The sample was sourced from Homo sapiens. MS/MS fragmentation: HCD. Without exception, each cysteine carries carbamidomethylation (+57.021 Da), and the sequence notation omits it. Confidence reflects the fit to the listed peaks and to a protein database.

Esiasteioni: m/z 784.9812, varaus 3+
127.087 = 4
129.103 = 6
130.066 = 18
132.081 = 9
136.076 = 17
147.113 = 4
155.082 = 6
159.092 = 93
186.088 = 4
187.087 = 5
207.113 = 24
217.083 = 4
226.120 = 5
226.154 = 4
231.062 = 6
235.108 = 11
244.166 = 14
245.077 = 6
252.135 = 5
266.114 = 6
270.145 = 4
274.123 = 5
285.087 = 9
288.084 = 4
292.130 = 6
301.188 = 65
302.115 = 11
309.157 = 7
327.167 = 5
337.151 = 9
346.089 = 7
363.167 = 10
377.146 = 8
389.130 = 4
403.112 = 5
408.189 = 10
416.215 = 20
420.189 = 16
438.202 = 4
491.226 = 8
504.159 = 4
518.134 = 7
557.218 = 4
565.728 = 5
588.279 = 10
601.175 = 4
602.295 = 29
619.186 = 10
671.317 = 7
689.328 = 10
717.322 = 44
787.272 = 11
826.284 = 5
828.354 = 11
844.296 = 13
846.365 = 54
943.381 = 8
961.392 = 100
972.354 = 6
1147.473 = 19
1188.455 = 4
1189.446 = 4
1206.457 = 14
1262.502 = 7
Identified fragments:
y1 147.113
y2 244.166
y3 301.188
y4 416.215
y5 602.295
y6 717.322
y7 846.365
y8 961.392
y9 1147.473
y10 1262.502
b2 235.108
b3 363.167
b4 420.189
b6 588.279
b7 689.328
b12 1206.457
y1-18 129.103
y2-18 226.154
y7-18 828.354
y8-18 943.381
y9-17^2+ 565.728
b7-18 671.317
b12-18 1188.455
a2 207.113
int(GP-28) 127.087
int(GP) 155.082
int(QG) 186.088
int(DE-28) 217.083
int(GPA) 226.120
int(DD) 231.062
int(DE) 245.077
int(PAT-18) 252.135
int(PAT) 270.145
int(GDD) 288.084
int(YQ) 292.130
int(DW) 302.115
int(GPAT) 327.167
int(DDD) 346.089
int(TGDD) 389.130
int(GDDD) 403.112
int(PATGDD) 557.218
immonium Y 136.076
immonium W 159.092
Top candidate: AYQGPATGDDDDWDEDWDGPK
Confidence: almost certain, 99%
Close rivals: nothing close
PTMs: none | Molecular formula: C101H133N25O41 | Calculated monoisotopic mass: 2351.9091 Da | Error: +5.4 ppm | Intensity explained: 81% | Cleavages seen: 15 of 20 | From protein: Sorting nexin-9 (SNX9, Q9Y5X1) | Measured neutral mass: 2351.922 Da | Order not shown by the fragments: A1-Y2, P5-A6, G8-D11